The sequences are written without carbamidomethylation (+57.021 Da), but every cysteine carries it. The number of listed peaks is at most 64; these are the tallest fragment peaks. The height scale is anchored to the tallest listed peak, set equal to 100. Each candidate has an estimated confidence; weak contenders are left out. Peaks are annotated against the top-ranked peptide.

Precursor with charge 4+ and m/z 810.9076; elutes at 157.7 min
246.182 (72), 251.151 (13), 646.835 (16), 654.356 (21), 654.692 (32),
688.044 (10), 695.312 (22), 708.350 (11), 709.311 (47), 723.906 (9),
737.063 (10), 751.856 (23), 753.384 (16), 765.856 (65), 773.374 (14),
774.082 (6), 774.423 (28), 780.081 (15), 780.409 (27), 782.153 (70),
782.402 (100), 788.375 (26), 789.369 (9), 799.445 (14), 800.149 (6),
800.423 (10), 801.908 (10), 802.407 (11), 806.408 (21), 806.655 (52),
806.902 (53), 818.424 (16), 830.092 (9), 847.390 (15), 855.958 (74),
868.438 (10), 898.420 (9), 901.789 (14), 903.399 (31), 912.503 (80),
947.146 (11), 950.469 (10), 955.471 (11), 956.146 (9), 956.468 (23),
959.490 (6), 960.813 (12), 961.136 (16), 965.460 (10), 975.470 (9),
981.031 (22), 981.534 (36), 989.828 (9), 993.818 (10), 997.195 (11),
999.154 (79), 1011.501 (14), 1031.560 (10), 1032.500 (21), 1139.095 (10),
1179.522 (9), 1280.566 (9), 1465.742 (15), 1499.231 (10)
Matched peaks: y2 +VK 246.182 | y6 753.384 | y8 +PD 965.460 | y12^2+ 723.906 | y13^2+ +T 774.423 | y14^2+ +Y 855.958 | y15^2+ +L 912.503 | y16^2+ +H 981.031 | y16^3+ 654.356 | y17^2+ +T 1031.560 | y17^3+ 688.044 | y18^3+ +F 737.063 | y19^3+ +E 780.081 | y20^3+ +D 818.424 | y25^4+ 782.153 | b6 788.375 | b7 +D 903.399 | b9 +EF 1179.522 | b10 +T 1280.566 | b11^2+ +H 709.311 | b12^2+ +L 765.856 | b13^2+ +Y 847.390 | b20^3+ 830.092 | b22^3+ +NT 901.789 | b23^3+ +Y 956.146 | b24^3+ +E 999.154 | precursor-H2O^4+ 806.408 | precursor-NH3^4+ 806.655 | int. HL 251.151 | y16^3+ isotope 654.692 | y19^3+ isotope 780.409 | y25^4+ isotope 782.402 | precursor-NH3^4+ isotope 806.902 | y16^2+ isotope 981.534
Top candidate: DIRCKDDEFTHLYTLIVRPDNTYEVK - 0.99
Mods: only the fixed ones
Elemental formula: C143H222N38O46S
Monoisotopic mass: 3239.5921 Da
Precursor mass error: +2.8 ppm
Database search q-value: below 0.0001
Protein match: Calreticulin (Calr, P14211)

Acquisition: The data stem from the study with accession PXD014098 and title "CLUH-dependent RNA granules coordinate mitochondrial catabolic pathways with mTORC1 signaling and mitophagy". The sample derives from Mus musculus. Sample conditions: material: primary hepatocytes; genotype: liver-specific Cluh knockout. The protein sample was treated with trypsin for digestion. Note that the data were acquired on Q Exactive with HCD fragmentation.